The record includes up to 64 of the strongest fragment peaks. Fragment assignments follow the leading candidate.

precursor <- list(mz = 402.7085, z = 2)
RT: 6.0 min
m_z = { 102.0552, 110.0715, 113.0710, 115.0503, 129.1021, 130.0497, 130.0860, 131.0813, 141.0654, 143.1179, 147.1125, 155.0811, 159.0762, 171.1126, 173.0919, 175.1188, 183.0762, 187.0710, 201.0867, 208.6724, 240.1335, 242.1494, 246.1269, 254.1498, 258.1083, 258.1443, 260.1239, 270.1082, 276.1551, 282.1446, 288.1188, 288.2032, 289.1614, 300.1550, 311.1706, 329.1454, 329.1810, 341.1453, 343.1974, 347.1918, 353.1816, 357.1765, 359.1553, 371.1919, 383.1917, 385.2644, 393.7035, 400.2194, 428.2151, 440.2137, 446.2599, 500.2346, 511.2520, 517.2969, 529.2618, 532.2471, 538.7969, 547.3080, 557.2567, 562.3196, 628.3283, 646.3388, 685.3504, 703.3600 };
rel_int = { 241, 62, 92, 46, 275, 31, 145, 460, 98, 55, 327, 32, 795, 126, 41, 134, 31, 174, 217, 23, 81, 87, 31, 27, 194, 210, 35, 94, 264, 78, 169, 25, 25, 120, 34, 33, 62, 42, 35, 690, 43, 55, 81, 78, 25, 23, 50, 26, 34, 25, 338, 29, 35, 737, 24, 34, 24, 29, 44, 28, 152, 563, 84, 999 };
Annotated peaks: 703.3600 = y7, 159.0762 = b2, 517.2969 = y5, 347.1918 = y3, 646.3388 = y6, 131.0813 = a2, 446.2599 = y4, 147.1125 = y1, 129.1021 = y1-H2O, 276.1551 = y2, 102.0552 = immonium E, 201.0867 = EA internal, 258.1443 = y2-H2O, 258.1083 = GEA internal, 187.0710 = GE internal, 288.1188 = b3, 628.3283 = y6-H2O, 130.0860 = y1-NH3, 171.1126 = AV internal, 300.1550 = EAV internal, 141.0654 = b2-H2O, 270.1082 = b3-H2O, 242.1494 = AVA internal, 685.3504 = y7-H2O, 359.1553 = b4, 371.1919 = EAVA internal, 282.1446 = EAV-H2O internal, 329.1810 = y3-H2O, 143.1179 = AV-CO internal, 357.1765 = GEAV internal, 393.7035 = prec-H2O²⁺, 341.1453 = b4-H2O, 173.0919 = EA-CO internal, 511.2520 = b6-H2O, 260.1239 = a3, 183.0762 = EA-H2O internal, 440.2137 = b5-H2O, 529.2618 = b6
Match: TGEAVAEK - 0.99
Chemical formula: C33H57N9O14
Calculated mass: 803.4025 Da
Organism: Homo sapiens
Order taken from the database: none

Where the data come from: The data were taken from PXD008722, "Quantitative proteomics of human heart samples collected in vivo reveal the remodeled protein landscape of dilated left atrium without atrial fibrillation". Species: Homo sapiens. Recorded for this sample: material: right atrium biopsy; clinical group: mitral valve regurgitation; fraction: 4. The proteins had been digested by trypsin. Instrument: Q Exactive (fragmentation by HCD).